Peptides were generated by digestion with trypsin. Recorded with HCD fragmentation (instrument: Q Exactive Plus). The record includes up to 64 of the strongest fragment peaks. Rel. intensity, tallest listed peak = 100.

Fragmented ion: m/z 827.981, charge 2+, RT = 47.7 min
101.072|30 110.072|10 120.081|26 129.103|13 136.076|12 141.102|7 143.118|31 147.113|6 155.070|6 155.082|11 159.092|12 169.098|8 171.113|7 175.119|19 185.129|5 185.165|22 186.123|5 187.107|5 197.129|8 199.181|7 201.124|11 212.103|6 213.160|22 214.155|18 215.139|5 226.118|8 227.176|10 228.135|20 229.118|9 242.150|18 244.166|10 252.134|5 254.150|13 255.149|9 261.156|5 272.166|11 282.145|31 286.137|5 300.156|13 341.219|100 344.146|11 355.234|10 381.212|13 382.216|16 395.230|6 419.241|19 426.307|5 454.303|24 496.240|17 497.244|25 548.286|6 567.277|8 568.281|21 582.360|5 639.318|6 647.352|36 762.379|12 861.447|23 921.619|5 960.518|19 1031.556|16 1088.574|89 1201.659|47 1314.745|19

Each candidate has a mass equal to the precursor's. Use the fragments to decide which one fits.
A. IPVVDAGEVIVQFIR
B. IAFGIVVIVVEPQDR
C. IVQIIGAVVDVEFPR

C: IVQIIGAVVDVEFPR. Matched fragment ions of the b and y series: 1 for A, 2 for B and 14 for C.

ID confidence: high
Peak assignments: 101.072: Q immonium, 120.081: F immonium, 143.118: internal IG-CO, 171.113: internal IG, 175.119: y1, 185.165: a2, 199.181: internal II-CO, 201.124: internal VE-CO, 213.160: b2, 214.155: internal QI-CO, 227.176: internal II, 228.135: internal VQ, 229.118: internal VE, 242.150: internal QI, 341.219: b3, 344.146: internal DVE, 355.234: internal QII, 419.241: y3, 426.307: a4, 454.303: b4, 548.286: y4, 647.352: y5, 762.379: y6, 861.447: y7, 960.518: y8, 1031.556: y9, 1088.574: y10, 1201.659: y11, 1314.745: y12